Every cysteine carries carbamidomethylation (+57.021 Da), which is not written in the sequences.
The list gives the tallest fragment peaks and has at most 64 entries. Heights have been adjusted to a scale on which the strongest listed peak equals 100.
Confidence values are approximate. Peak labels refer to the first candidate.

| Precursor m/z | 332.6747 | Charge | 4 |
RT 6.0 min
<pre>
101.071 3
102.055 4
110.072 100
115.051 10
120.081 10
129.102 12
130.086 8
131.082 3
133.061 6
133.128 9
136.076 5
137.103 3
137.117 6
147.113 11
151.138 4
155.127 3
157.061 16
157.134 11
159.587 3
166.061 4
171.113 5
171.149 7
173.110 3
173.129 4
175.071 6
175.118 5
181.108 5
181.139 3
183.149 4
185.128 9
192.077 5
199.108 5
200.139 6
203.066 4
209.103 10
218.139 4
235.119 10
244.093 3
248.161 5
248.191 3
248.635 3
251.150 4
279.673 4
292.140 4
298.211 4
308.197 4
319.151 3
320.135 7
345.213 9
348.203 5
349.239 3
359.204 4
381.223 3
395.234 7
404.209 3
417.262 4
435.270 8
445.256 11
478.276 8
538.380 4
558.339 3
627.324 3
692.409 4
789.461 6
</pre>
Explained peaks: y1 147.113; y2 248.161; y3 345.213; y3²⁺ 173.110; y6 692.409; y7 789.461; y7²⁺ 395.234; b2 203.066; y1-H2O 129.102; y1-NH3 130.086; a2 175.071; int. PPI 308.197; int. PIH 348.203; int. HPPI 445.256; Imm-Q 101.071; Imm-H 110.072
Possible peptides:
1) SDQAHPPIHPTK | firm
Molecular formula: C58H90N18O18 | Mass error: +1.2 ppm | Matched intensity: 44% | Bonds covered: 6 of 11 | From protein: DNA topoisomerase 3-alpha (TOP3A, Q13472) | Position in protein: 410-421 | Protein's organism: Homo sapiens | Order not fixed by the main ion series: S1-D2, Q3-H5, P7-H9

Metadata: Organism: Homo sapiens. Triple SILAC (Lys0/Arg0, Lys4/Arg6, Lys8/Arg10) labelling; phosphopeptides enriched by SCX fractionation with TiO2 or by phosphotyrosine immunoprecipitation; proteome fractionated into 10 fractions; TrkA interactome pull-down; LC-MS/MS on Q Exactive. Sample conditions: strain: SH-SY5Y; material: cells; genotype: tetracycline-inducible TrkA expression, induced; treatment: NGF, unstimulated control (SILAC mix); method: Q Exactive, triple SILAC labelling; extract: whole proteome, fractionated; silac time points: 0, 24, 48 h; fraction: F3. The proteins underwent trypsin digestion. Fragmentation was carried out by HCD.